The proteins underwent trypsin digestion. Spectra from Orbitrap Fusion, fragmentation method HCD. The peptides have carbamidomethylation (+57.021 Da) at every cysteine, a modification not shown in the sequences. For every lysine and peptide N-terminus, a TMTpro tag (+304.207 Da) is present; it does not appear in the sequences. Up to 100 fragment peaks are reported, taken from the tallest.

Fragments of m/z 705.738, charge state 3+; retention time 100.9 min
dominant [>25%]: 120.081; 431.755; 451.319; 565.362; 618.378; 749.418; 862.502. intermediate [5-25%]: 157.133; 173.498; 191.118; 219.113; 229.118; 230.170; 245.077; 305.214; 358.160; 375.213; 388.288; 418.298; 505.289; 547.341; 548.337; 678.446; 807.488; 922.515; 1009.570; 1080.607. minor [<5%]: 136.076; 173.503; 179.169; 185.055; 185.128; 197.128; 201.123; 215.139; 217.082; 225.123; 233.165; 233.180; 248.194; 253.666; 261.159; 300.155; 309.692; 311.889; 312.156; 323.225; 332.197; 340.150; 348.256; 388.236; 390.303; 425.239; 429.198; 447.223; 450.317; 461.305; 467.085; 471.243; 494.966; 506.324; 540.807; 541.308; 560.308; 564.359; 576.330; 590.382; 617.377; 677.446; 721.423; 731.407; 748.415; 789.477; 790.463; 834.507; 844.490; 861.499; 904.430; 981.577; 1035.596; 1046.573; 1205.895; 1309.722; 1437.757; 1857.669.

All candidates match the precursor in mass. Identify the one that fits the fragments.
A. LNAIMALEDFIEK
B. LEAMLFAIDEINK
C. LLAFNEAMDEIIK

The answer is B. Matched b and y ion counts: 2 for A, 14 for B and 2 for C.

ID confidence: 0.99
Matched peaks:
y(1) 451.319
y(2) 565.362
y(3) 678.446
y(4) 807.488
y(5) 922.515
y(6) 1035.596
b(1) 418.298
b(2) 547.341
b(3) 618.378
b(4) 749.418
b(5) 862.502
b(6) 1009.570
b(7) 1080.607
b(10) 1437.757
y(2)-NH3 548.337
y(4)-H2O 789.477
y(4)-NH3 790.463
b(4)-H2O 731.407
b(5)-H2O 844.490
a(1) 390.303
a(3) 590.382
a(4) 721.423
a(5) 834.507
a(6) 981.577
internal AI-CO 157.133
internal AI 185.128
internal FA-CO 191.118
internal ID-CO 201.123
internal DE-CO 217.082
internal FA 219.113
internal ID 229.118
internal LF-CO 233.165
internal DE 245.077
internal LF 261.159
internal AID 300.155
internal LFA 332.197
internal IDE-H2O 340.150
internal IDE 358.160
internal AIDE 429.198
internal FAID 447.223
internal IDEI 471.243
imm(F) 120.081
tag ion 305.214